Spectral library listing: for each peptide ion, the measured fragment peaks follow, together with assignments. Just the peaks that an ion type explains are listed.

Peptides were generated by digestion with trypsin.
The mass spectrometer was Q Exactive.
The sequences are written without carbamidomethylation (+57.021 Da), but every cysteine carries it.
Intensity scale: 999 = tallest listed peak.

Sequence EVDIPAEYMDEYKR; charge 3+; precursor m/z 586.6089
102.0558	126	a_1
136.0760	999	imm. Y
175.1195	144	y_1
201.1241	193	a_2
229.1186	56	b_2
595.3231	28	y_4
841.3850	40	y_6
1004.4495	32	y_7
1133.4908	36	y_8
1204.5259	36	y_9
Certainty: 0.99

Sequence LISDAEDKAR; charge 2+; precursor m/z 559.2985
158.0929	10	y_1-NH3
175.1194	126	y_1
199.1809	569	a_2
203.0667	48	SD internal
227.1761	91	b_2
244.1289	22	DK internal
246.1561	28	y_2
274.1032	35	SDA internal
357.2260	22	y_3-NH3
374.2520	261	y_3
472.2541	17	y_4-NH3
489.2805	100	y_4
618.3221	78	y_5
672.3313	13	y_6-NH3
689.3593	411	y_6
787.3551	13	y_7-NH3
804.3860	147	y_7
873.4001	24	y_8-H2O
874.3931	57	y_8-NH3
891.4182	999	y_8
1004.5046	44	y_9
Certainty: 0.99

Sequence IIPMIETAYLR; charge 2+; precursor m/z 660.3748
136.0757	618	imm. Y
158.0939	65	y_1-NH3
175.1191	334	y_1
199.1803	429	a_2
623.3483	398	y_5
752.3892	456	y_6
865.4762	999	y_7
996.5137	471	y_8
1093.5664	673	y_9
Certainty: 0.99

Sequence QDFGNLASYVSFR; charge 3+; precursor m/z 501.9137
101.0716	52	a_1
120.0813	999	imm. F
136.0758	909	imm. Y
158.0924	174	y_1-NH3
172.0711	34	GN internal
175.1195	344	y_1
207.1129	223	SF-CO internal
223.1075	391	SY-CO internal
226.0819	101	b_2-H2O
227.0667	36	b_2-NH3
235.1081	81	SF internal
244.0928	99	b_2
251.1024	204	SY internal
285.1574	59	GNL internal
305.1602	191	y_2-NH3
319.1402	176	FGN internal
322.1873	65	y_2
374.1325	53	b_3-NH3
391.1606	57	b_3
392.1946	57	y_3-NH3
409.2194	536	y_3
508.2894	667	y_4
544.2178	116	b_5-H2O
562.2275	201	b_5
658.2841	249	b_6-NH3
671.3477	188	y_5
758.3828	991	y_6
Certainty: 0.99

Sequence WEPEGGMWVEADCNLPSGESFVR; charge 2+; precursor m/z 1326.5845
158.0918	31	y_1-NH3
175.1194	205	y_1
199.1078	77	EP-CO internal
227.1029	208	EP internal
284.1251	128	PEG internal
316.1281	72	b_2
341.1457	157	PEGG internal
472.1874	158	PEGGM internal
508.2892	161	y_4
658.2646	142	PEGGMW internal
781.3884	43	y_7
787.3048	38	b_7
861.4048	41	y_8-NH3
878.4362	999	y_8
991.5206	55	y_9
1105.5494	49	y_10
1265.5924	368	y_11
1380.6028	91	y_12
1451.6409	147	y_13
1580.7067	291	y_14
1679.7620	231	y_15
Certainty: 0.99

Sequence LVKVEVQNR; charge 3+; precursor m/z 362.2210
101.0715	37	imm. Q
101.1082	32	imm. K
112.0871	83	imm. R-NH3
158.0920	132	y_1-NH3
175.1190	503	y_1
185.1651	287	a_2
272.1355	101	y_2-NH3
289.1621	147	y_2
399.2105	49	y_3-H2O
400.1935	286	y_3-NH3
417.2211	339	y_3
428.2379	37	y_7-NH3^2+
436.7505	55	y_7^2+
516.2897	310	y_4
627.3191	79	y_5-H2O
628.3077	114	y_5-NH3
645.3309	619	y_5
727.3727	219	y_6-NH3
744.4014	999	y_6
Certainty: 0.99